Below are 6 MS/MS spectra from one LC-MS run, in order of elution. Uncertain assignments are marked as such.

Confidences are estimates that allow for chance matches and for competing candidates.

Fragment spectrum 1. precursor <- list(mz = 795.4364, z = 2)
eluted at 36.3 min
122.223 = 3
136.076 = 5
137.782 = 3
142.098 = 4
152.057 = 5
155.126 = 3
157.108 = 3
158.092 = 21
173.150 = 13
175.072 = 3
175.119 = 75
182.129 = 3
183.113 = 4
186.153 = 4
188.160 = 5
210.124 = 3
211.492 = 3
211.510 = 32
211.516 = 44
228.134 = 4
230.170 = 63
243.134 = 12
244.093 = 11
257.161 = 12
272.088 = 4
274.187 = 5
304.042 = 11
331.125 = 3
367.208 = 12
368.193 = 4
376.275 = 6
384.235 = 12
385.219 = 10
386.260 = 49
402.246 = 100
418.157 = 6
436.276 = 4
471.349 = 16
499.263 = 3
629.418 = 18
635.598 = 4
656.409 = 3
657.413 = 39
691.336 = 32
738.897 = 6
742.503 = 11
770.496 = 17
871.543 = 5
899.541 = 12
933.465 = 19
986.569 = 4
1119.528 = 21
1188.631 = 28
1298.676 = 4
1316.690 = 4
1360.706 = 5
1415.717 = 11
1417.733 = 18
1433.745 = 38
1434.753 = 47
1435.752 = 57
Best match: LK[TMT6plex]GELESSDQVR - secure
Modified residues: a TMT 6/10/11-plex tag on K2
Formula: C64[13C]4H117N18[15N]O24
Error: -2.6 ppm
Peak identities: 175.119 y1, 274.187 y2, 402.246 y3, 691.336 y6, 933.465 y8, 1119.528 y10, 738.897 y11^2, 471.349 b2, 657.413 b4, 770.496 b5, 899.541 b6, 986.569 b7, 1188.631 b9, 1316.690 b10, 157.108 y1-H2O, 158.092 y1-NH3, 257.161 y2-NH3, 384.235 y3-H2O, 385.219 y3-NH3, 499.263 y4-H2O, 1298.676 b10-H2O, 629.418 a4, 742.503 a5, 871.543 a6, 175.072 internal SS, 228.134 internal QV, 243.134 internal EL, 244.093 internal DQ, 331.125 internal SDQ, 418.157 internal SSDQ, 230.170 tag ion

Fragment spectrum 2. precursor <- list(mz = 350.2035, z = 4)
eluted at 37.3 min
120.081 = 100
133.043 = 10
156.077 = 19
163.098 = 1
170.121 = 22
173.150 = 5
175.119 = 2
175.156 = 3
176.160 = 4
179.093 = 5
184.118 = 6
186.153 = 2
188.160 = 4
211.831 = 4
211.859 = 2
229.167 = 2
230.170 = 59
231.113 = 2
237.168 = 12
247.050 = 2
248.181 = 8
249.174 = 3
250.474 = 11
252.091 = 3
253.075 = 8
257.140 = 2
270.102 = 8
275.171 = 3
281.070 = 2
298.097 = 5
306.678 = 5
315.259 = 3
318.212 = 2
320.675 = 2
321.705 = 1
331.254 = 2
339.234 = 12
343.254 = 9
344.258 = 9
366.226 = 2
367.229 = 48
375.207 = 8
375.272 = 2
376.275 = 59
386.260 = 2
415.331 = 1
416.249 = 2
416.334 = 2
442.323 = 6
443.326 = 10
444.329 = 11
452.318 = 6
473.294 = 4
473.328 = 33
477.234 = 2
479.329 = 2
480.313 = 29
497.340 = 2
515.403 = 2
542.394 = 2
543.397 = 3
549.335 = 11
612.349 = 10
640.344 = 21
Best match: [TMT6plex]-HIC[Carbamidomethyl]HFPK[TMT6plex] picked at isotope +1 - probable
Modified residues: a TMT 6/10/11-plex tag on the N-terminus, carbamidomethylation on C3 and a TMT 6/10/11-plex tag on K7
Formula: C59[13C]8H103N15[15N]2O13S
Peak identities: 376.275 y1, 473.328 y2, 237.168 y2^2, 367.229 b1, 184.118 b1^2, 480.313 b2, 640.344 b3, 320.675 b3^2, 339.234 a1, 452.318 a2, 612.349 a3, 270.102 internal C[Carbamidomethyl]H-CO, 298.097 internal C[Carbamidomethyl]H, 120.081 Imm-F, 133.043 Imm-C(cam), 230.170 tag ion

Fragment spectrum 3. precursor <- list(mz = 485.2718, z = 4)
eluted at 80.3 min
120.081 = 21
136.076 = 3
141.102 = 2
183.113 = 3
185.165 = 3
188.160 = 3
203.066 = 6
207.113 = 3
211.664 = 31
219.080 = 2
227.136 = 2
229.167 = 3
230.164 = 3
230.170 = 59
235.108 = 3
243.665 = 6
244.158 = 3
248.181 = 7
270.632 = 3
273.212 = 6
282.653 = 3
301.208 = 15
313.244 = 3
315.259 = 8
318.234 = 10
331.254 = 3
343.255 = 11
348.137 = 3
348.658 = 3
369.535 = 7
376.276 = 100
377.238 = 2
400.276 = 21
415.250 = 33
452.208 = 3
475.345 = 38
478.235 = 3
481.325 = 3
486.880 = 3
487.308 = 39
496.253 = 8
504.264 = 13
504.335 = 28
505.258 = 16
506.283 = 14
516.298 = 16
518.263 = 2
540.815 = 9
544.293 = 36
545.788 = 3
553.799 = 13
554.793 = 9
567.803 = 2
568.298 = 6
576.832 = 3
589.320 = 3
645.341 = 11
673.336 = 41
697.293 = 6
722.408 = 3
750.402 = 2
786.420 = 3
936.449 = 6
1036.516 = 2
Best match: [TMT6plex]-AVSASALRFC[Carbamidomethyl]DPGK[TMT6plex] picked at isotope +1 - outside chance
Peak identities: 376.276 y1, 554.793 y7^2, 301.208 b1, 400.276 b2, 487.308 b3, 545.788 y7-H2O^2, 273.212 a1, 120.081 Imm-F, 230.170 tag ion

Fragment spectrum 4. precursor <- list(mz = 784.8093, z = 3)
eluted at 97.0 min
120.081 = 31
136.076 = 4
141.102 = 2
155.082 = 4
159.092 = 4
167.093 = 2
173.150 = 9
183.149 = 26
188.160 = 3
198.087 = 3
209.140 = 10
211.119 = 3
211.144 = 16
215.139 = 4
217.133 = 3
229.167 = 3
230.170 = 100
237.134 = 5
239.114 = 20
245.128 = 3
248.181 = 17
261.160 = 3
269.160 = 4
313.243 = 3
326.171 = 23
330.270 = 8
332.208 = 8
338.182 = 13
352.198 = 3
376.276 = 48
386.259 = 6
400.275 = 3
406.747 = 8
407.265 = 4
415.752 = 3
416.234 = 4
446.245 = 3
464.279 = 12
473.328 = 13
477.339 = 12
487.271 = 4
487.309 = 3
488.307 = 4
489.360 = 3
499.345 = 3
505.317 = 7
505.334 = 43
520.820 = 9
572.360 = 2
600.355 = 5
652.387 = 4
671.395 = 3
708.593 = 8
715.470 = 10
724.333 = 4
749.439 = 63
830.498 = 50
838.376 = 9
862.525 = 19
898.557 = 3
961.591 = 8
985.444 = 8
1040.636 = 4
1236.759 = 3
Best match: K[TMT6plex]FPLDPLITHVLPFEK[TMT6plex] - favoured / [TMT6plex]-KFPLDPLITHVLPFEK[TMT6plex] - outside chance
Positional isomers that this scan does not fully resolve.
Peak identities under the best match: 376.276 y1, 505.317 y2, 652.387 y3, 749.439 y4, 862.525 y5, 961.591 y6, 600.355 y8^2, 505.334 b2, 715.470 b4, 830.498 b5, 415.752 b5^2, 464.279 b6^2, 1040.636 b7, 520.820 b7^2, 487.309 y2-H2O, 488.307 b2-NH3, 406.747 b5-H2O^2, 1236.759 b9-H2O, 330.270 a1, 477.339 a2, 183.149 internal PL-CO, 209.140 internal HV-CO, 211.119 internal TH-CO, 211.144 internal PL, 215.139 internal IT, 217.133 internal FP-CO, 237.134 internal HV, 239.114 internal TH, 245.128 internal FP, 326.171 internal PLD, 338.182 internal THV, 352.198 internal ITH, 120.081 Imm-F, 230.170 tag ion

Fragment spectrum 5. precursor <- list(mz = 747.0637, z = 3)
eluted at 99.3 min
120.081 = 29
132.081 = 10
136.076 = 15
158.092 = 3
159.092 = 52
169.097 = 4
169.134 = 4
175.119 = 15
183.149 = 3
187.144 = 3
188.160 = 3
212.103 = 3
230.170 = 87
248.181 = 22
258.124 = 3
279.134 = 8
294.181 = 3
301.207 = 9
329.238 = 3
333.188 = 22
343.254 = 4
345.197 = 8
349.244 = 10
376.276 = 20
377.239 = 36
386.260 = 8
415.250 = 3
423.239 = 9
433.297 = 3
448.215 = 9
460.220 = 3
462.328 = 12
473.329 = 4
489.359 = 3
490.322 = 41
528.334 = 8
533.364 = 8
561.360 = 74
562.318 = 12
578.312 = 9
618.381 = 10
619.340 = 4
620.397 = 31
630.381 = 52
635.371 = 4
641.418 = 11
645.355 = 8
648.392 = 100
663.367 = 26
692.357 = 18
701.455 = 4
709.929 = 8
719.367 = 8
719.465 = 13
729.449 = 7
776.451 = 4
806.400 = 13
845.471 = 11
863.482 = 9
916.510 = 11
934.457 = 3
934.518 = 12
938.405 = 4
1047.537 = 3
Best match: [TMT6plex]-AFNTISAWALQSGTLDASR picked at isotope +1 - secure
Modified residues: a TMT 6/10/11-plex tag on the N-terminus
Formula: C96[13C]4H157N26[15N]O31
Peak identities: 175.119 y1, 333.188 y3, 448.215 y4, 719.367 y7, 806.400 y8, 934.457 y9, 1047.537 y10, 301.207 b1, 562.318 b3, 663.367 b4, 776.451 b5, 863.482 b6, 934.518 b7, 158.092 y1-NH3, 645.355 b4-H2O, 845.471 b6-H2O, 916.510 b7-H2O, 635.371 a4, 120.081 Imm-F, 159.092 Imm-W, 230.170 tag ion

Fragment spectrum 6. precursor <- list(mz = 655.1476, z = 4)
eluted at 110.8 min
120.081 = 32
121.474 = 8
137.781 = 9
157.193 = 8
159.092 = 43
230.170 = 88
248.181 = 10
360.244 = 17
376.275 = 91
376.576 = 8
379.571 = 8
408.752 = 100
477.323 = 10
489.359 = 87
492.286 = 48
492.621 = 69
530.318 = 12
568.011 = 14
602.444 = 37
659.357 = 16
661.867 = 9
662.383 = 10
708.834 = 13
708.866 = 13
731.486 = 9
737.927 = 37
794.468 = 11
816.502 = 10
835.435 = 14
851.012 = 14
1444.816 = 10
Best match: [TMT6plex]-K[TMT6plex]NN[Deamidated]GK[TMT6plex]EDLIWEILK[TMT6plex] - probable
Modified residues: a TMT 6/10/11-plex tag on the N-terminus, a TMT 6/10/11-plex tag on K1, deamidation on N3, a TMT 6/10/11-plex tag on K5 and a TMT 6/10/11-plex tag on K14
Formula: C109[13C]16H205N23[15N]4O32
Error: -1.9 ppm
Peak identities: 376.275 y1, 489.359 y2, 602.444 y3, 731.486 y4, 816.502 b3, 408.752 b3^2, 737.927 b7^2, 492.286 b7^3, 794.468 b8^2, 851.012 b9^2, 659.357 internal N[Deamidated]GK[TMT6plex]E, 159.092 Imm-W, 230.170 tag ion, 492.621 b7^3+i

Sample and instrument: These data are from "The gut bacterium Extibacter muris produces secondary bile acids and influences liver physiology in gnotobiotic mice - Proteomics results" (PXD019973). Organism of origin: Mus musculus. Proteolysis: trypsin. What were the spectra measured on? Q Exactive HF.